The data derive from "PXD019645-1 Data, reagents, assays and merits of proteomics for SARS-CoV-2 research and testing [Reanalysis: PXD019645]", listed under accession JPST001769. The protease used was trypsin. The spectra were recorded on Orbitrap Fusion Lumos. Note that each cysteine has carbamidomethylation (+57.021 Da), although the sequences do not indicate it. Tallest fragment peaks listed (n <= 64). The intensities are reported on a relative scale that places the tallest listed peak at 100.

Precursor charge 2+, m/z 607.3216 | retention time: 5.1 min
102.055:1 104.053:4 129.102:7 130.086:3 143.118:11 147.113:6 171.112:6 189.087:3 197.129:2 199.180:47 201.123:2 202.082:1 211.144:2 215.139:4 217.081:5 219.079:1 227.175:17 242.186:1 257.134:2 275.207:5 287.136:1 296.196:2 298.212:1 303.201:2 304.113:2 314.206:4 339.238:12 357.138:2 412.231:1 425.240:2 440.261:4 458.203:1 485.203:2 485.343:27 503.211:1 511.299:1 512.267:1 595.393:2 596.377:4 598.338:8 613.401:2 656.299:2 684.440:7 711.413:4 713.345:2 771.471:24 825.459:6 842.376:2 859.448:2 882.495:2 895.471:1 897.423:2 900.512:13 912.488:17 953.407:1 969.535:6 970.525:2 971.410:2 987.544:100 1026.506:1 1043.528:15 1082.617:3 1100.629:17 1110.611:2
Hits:
  AVMSNLSAHGVK | confident, 99%
Elemental formula: C51H88N16O16S; Calculated monoisotopic mass: 1212.6285 Da; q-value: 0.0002; Precursor neutral mass: 1212.629 Da; Stretches of unproven order: A1-V2, L6-S7, G10-V11
Peak assignments:
147.113: y1
303.201: y3
440.261: y4
511.299: y5
711.413: y7
825.459: y8
912.488: y9
1043.528: y10
171.112: b2
129.102: y1-H2O
130.086: y1-NH3
1026.506: y10-NH3
143.118: a2
104.053: immonium M